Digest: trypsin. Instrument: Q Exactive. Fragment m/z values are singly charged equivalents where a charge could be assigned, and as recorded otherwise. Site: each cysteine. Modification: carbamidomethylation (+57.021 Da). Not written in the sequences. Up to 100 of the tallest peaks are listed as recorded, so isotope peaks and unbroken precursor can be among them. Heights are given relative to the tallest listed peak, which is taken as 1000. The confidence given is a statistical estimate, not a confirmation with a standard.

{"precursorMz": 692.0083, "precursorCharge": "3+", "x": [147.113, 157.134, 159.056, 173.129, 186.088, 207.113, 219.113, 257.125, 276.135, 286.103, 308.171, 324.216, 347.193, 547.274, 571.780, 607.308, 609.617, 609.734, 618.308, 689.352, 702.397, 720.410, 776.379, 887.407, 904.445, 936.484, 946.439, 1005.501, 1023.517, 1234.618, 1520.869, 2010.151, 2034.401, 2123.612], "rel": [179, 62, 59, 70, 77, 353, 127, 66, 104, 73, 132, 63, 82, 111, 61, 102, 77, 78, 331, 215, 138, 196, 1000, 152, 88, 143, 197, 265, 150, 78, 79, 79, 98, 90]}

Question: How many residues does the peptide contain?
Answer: 20 residues.

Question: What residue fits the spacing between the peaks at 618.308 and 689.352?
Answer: Observed difference: 71.044. Matching residue: alanine (A). Residue mass: 71.037.

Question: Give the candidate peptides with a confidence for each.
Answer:
- GIHPTTISESFQSAAAEAEK | very high, 99%

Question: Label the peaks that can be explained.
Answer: 147.113 [y1], 347.193 [y3], 547.274 [y5], 618.308 [y6], 689.352 [y7], 776.379 [y8], 904.445 [y9], 308.171 [b3], 607.308 [b6], 720.410 [b7], 936.484 [b9], 1023.517 [b10], 887.407 [y9-NH3], 702.397 [b7-H2O], 1005.501 [b10-H2O], 276.135 [int FQ]

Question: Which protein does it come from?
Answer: T-complex protein 1 subunit delta (cct-4, P47208), residues 126 to 145.

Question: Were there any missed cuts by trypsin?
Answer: There are none.